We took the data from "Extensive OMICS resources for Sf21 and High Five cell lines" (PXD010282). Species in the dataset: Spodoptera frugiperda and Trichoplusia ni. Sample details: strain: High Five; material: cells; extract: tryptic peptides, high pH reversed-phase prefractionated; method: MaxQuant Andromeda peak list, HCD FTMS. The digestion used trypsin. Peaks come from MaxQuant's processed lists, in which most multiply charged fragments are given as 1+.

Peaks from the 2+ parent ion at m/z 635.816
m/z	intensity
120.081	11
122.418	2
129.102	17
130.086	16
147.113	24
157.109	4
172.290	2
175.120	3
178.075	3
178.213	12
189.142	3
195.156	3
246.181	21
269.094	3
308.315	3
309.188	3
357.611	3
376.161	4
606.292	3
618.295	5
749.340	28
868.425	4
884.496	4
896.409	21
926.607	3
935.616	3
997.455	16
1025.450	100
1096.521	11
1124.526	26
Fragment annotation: 147.113 -> y1+ +K; 246.181 -> y2+ +V; 618.295 -> b5+; 749.340 -> b6+ +M; 896.409 -> b7+ +F; 1025.450 -> b8+ +E; 1124.526 -> b9+ +V; 129.102 -> y1-H2O+; 130.086 -> y1-NH3+; 1096.521 -> y9-H2O+; 997.455 -> a8+; 120.081 -> imm(F)
Top candidate: RPYNSMFEVK
Posterior probability: 99%
Mods: none
Share of listed intensity explained: 82%
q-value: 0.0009
Source protein: Pre-mRNA-splicing factor SLU7 (LOC113499873, A0A7E5W6L4)
Residues: 545-554
Taxon: Trichoplusia ni
Neutral mass: 1269.617 Da